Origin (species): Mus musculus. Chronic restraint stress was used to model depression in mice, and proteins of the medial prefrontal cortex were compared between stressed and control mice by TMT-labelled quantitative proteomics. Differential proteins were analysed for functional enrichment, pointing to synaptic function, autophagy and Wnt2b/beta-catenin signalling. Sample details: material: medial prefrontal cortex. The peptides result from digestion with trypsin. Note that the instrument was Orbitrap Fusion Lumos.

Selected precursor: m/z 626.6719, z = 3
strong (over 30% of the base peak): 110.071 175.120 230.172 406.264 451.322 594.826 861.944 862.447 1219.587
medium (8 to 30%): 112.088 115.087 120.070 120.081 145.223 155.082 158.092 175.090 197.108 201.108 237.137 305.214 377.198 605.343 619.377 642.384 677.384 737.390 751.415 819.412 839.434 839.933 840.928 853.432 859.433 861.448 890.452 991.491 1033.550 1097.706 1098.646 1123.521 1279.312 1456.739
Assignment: (+304.21)-TPRPMTAELAEAMR
How sure: near certain
Cleavages seen: 8 of 13; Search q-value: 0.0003; Residues whose order the peaks leave open: P2-R3, P4-M5, L9-E11, A12-M13
Peak annotations:
112.088	imm(R-NH3)
158.092	y1-NH3
175.120	y1
305.214	cleaved tag
377.198	y3
406.264	b1
594.826	b8++
642.384	b3-NH3
751.415	b11++
819.412	y7
890.452	y8
991.491	y9
1219.587	y11